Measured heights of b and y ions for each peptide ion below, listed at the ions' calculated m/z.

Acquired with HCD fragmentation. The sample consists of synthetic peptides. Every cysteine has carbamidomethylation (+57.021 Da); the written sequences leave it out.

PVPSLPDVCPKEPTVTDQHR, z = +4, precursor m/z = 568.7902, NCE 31
175.119:150 [y1]
197.128:519 [b2]
286.147:20 [y7 3+]
294.181:20 [b3]
328.659:140 [y5 2+]
378.193:30 [y6 2+]
440.236:250 [y3]
477.244:160 [y8 2+]
541.765:30 [y9 2+]
555.263:180 [y4]
593.621:270 [y15 3+]
605.812:20 [y10 2+]
631.316:70 [y16 3+]
654.339:290 [y11 2+]
656.311:440 [y5]
660.337:70 [b12 2+]
692.677:200 [y18 3+]
708.863:70 [b13 2+]
734.354:140 [y12 2+]
755.379:200 [y6]
783.888:170 [y13 2+]
841.402:80 [y14 2+]
856.427:80 [y7]
889.928:999 [y15 2+]
946.470:130 [y16 2+]
953.480:430 [y8]
989.986:150 [y17 2+]
1082.522:90 [y9]
1307.670:120 [y11]

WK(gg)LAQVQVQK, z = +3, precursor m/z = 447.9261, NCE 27
147.113:679 [y1]
275.171:410 [y2]
301.187:200 [y5 2+]
307.176:250 [b4 2+]
371.206:240 [b5 2+]
374.240:719 [y3]
429.224:270 [b2]
502.298:949 [y4]
542.309:260 [b3]
601.367:999 [y5]
613.346:619 [b4]
729.425:130 [y6]
741.404:819 [b5]
840.473:170 [b6]

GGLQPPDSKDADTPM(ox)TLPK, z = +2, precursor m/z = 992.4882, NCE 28
228.134:107 [b3]
244.166:279 [y2]
356.193:107 [b4]
357.250:21 [y3]
453.246:54 [b5]
458.297:21 [y4]
665.325:21 [b7]
702.385:54 [y6]
752.357:21 [b8]
803.433:118 [y7]
814.895:999 [y15 2+]
870.909:86 [b17 2+]
935.467:11 [y17 2+]
989.497:43 [y9]
995.479:21 [b10]
1066.516:11 [b11]
1104.524:32 [y10]
1181.543:75 [b12]
1232.619:11 [y11]
1282.591:43 [b13]
1319.651:54 [y12]
1531.731:32 [y14]
1628.784:64 [y15]
1740.811:11 [b17]

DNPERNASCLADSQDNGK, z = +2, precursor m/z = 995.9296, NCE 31
147.113:30 [y1]
204.134:230 [y2]
230.077:30 [b2]
318.177:500 [y3]
433.204:210 [y4]
561.263:60 [y5]
612.274:30 [b5]
648.295:539 [y6]
726.317:60 [b6]
763.322:240 [y7]
768.347:80 [y14 2+]
797.354:150 [b7]
834.359:160 [y8]
881.395:330 [y16 2+]
884.386:110 [b8]
922.877:20 [b17 2+]
938.416:999 [y17 2+]
947.443:70 [y9]
1044.416:80 [b9]
1107.474:60 [y10]
1157.500:170 [b10]
1194.505:70 [y11]
1228.537:330 [b11]
1343.564:480 [b12]
1430.596:30 [b13]
1558.655:90 [b14]
1673.682:70 [b15]

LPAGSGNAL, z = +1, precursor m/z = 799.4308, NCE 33
203.139:50 [y2]
211.144:390 [b2]
282.181:170 [b3]
317.182:30 [y3]
339.203:190 [b4]
374.203:20 [y4]
426.235:160 [b5]
461.235:40 [y5]
483.256:100 [b6]
518.257:160 [y6]
589.294:90 [y7]
597.299:370 [b7]
668.336:490 [b8]
686.347:999 [y8]

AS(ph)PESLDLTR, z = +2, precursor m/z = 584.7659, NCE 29
175.119:110 [y1]
239.043:80 [b2]
276.167:80 [y2]
389.251:200 [y3]
465.748:559 [y8 2+]
504.278:430 [y4]
617.362:270 [y5]
704.394:999 [y6]
833.436:609 [y7]
930.489:220 [y8]